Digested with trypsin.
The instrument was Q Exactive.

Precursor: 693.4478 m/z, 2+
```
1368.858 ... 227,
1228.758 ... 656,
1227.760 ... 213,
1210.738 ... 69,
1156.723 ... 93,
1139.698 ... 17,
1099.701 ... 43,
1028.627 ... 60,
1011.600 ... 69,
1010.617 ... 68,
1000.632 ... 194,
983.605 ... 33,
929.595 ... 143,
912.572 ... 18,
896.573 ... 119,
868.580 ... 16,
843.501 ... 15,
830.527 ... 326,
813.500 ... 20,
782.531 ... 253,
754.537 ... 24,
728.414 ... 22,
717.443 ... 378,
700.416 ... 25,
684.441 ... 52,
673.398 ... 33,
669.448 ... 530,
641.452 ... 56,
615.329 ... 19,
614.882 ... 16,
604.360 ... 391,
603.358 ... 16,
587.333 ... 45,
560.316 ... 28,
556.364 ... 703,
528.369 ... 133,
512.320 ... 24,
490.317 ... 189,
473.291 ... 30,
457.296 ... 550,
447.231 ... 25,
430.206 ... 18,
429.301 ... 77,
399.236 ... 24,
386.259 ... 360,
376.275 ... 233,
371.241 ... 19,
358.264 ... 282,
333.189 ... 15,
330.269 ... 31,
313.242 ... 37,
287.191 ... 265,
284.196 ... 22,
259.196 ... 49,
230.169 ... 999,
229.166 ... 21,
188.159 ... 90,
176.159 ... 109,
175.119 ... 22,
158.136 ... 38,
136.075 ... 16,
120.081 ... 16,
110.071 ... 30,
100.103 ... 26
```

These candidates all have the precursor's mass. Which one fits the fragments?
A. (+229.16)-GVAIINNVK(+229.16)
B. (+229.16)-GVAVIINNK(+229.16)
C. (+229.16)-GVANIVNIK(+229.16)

Candidate B. Ion types: b and y; matched: 8 for A, 16 for B and 8 for C.

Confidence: high
What each peak is: 230.169 -> intact tag; 259.196 -> a1; 284.196 -> internal AVI; 287.191 -> b1; 358.264 -> a2; 376.275 -> y1; 386.259 -> b2; 429.301 -> a3; 457.296 -> b3; 473.291 -> y2-NH3; 490.317 -> y2; 528.369 -> a4; 556.364 -> b4; 587.333 -> y3-NH3; 604.360 -> y3; 641.452 -> a5; 669.448 -> b5; 684.441 -> p-H2O++; 700.416 -> y4-NH3; 717.443 -> y4; 754.537 -> a6; 782.531 -> b6; 813.500 -> y5-NH3; 830.527 -> y5; 868.580 -> a7; 896.573 -> b7; 912.572 -> y6-NH3; 929.595 -> y6; 983.605 -> y7-NH3; 1000.632 -> y7; 1010.617 -> b8; 1099.701 -> y8